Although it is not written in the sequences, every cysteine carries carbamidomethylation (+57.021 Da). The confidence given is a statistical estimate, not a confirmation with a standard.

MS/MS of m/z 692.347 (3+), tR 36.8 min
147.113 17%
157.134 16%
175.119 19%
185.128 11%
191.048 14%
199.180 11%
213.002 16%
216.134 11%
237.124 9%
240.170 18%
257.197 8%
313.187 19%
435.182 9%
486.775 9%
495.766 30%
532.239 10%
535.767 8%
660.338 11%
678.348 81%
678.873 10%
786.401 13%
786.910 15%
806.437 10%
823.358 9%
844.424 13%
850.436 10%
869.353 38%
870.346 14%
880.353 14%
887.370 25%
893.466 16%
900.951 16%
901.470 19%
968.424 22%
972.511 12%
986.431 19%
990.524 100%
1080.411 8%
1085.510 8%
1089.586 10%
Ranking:
1. [+43.0058]-M[+15.9949]ATHTQGTVVPSKPFSAEK	speculative
Neutral mass: 2074.019 Da
Annotated peaks: y1 (147.11) | b1 (191.05) | internal SK (216.13) | internal PSK (313.19) | b8-H2O^2+ (435.18) | y9^2+ (495.77) | internal PFSAE (532.24) | y6-H2O (660.34) | y6 (678.35) | y7 (806.44) | b8-H2O (869.35) | b8-NH3 (870.35) | b8 (887.37) | y8 (893.47) | b9-H2O (968.42) | y9-H2O (972.51) | b9 (986.43) | y9 (990.52) | b10 (1085.51) | y10 (1089.59)

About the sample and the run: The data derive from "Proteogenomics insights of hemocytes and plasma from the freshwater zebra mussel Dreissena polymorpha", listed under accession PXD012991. Organism: Dreissena polymorpha. Protease for the digest: trypsin. Analysis was carried out on Q Exactive.